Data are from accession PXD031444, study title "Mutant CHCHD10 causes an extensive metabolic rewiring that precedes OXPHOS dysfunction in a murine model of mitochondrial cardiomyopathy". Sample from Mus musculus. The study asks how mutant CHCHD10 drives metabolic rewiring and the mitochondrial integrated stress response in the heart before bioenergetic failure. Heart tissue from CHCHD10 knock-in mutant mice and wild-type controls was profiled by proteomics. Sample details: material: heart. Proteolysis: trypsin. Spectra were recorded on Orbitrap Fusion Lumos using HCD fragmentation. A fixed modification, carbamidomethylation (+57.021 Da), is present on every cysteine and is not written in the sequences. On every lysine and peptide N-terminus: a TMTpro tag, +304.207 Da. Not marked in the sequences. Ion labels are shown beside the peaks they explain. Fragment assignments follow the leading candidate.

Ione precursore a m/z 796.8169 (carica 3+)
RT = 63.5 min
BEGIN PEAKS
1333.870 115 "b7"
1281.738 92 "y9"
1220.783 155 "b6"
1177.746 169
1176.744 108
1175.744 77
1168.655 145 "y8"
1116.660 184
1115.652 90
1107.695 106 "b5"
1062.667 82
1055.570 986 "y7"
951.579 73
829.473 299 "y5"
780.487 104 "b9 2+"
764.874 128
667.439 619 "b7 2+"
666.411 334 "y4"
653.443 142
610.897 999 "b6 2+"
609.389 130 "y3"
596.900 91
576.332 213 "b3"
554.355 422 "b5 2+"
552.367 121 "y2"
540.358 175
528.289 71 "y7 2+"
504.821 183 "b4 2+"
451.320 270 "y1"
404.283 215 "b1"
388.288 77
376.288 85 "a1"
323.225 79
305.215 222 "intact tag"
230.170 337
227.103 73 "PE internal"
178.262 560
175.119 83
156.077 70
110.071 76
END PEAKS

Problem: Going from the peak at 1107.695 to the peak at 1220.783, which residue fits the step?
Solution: The residue mass of leucine or isoleucine (L/I) is 113.084, which matches the gap of 113.088.

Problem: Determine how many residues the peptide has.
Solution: A total of 14 residues.

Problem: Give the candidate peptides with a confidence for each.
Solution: VGDKVLLPEYGGTK
P(correct): 0.99

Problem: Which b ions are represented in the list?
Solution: b1, b3, b4, b5, b6, b7 and b9.

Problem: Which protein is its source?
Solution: 10 kDa heat shock protein, mitochondrial (Hspe1, Q64433), residues 67 to 80; the same sequence is also encoded elsewhere (other genes: 1).